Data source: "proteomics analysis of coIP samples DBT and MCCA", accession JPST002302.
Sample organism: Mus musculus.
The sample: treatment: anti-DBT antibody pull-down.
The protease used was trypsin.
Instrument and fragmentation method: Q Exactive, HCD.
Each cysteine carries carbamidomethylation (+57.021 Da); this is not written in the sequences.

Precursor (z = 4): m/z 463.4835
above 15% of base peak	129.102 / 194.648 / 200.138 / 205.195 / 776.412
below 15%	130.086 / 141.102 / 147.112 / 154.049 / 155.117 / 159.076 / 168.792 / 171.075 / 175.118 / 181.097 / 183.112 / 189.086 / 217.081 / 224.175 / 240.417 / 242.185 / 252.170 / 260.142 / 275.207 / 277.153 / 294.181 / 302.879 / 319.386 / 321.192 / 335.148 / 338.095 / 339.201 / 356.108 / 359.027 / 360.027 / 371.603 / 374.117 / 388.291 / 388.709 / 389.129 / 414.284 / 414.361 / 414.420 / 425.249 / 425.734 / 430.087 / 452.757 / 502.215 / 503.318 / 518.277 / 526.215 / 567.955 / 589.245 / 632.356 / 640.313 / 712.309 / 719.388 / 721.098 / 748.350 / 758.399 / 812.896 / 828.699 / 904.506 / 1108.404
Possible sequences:
1) NLKSEEDMKGSEDLKK (99%)
Modifications: none
Chemical formula: C76H131N21O30S
Precursor error: -2.3 ppm
Order taken from the database: N1-K3, S4-E5, E6-D7
Assigned peaks:
m/z 129.102: y1-18
m/z 776.412: y7
m/z 194.648: y3^2
m/z 200.138: a2
m/z 147.112: y1
m/z 130.086: y1-17
m/z 275.207: y2
m/z 748.350: y13^2
m/z 388.291: y3
m/z 389.129: int GSED
m/z 339.201: b3-17
m/z 503.318: y4
m/z 758.399: y7-18
m/z 518.277: y9^2
m/z 640.313: y11^2
m/z 452.757: y8^2
m/z 904.506: y8
m/z 356.108: int EED-18
m/z 719.388: y6
m/z 388.709: y7^2
m/z 425.249: b4-18
m/z 632.356: y5
m/z 374.117: int EED